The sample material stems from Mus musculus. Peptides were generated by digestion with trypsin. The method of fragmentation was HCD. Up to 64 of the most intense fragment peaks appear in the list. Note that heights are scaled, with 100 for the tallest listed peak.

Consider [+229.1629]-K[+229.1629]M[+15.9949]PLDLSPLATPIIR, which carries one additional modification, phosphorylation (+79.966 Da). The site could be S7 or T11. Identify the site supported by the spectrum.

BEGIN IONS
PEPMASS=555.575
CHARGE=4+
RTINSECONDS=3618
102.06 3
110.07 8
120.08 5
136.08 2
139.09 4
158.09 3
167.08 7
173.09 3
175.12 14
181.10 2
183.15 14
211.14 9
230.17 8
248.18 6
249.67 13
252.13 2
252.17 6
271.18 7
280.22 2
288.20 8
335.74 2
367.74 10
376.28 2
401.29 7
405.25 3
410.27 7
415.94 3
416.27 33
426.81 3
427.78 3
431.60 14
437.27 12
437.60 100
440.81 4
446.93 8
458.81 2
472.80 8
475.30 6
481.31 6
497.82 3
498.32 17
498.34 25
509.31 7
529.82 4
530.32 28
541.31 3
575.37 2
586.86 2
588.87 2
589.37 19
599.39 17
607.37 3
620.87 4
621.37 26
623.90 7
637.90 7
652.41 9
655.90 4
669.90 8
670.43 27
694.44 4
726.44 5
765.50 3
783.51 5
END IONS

Site assignment: S7 ([+229.1629]-K[+229.1629]M[+15.9949]PLDLS[+79.9663]PLATPIIR). Compatible with y5 at 599.39, y6 at 670.43 and y7 at 783.51: S7. Not compatible: T11.

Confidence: secure
Ions assigned:
y1-NH3: 158.09
AT internal: 173.09
y1: 175.12
PL-CO internal: 183.15
PL internal: 211.14
cleaved tag: 230.17
y4²⁺: 249.67
y2-NH3: 271.18
y2: 288.20
b2²⁺: 367.74
y3: 401.29
b4²⁺: 472.80
y9-H3PO4²⁺: 475.30
y4-NH3: 481.31
y4: 498.34
b5²⁺: 530.32
b6²⁺: 586.86
y5: 599.39
b7-H3PO4²⁺: 621.37
y6-H2O: 652.41
b8-H3PO4²⁺: 669.90
y6: 670.43
b9-H3PO4²⁺: 726.44
y7-H2O: 765.50
y7: 783.51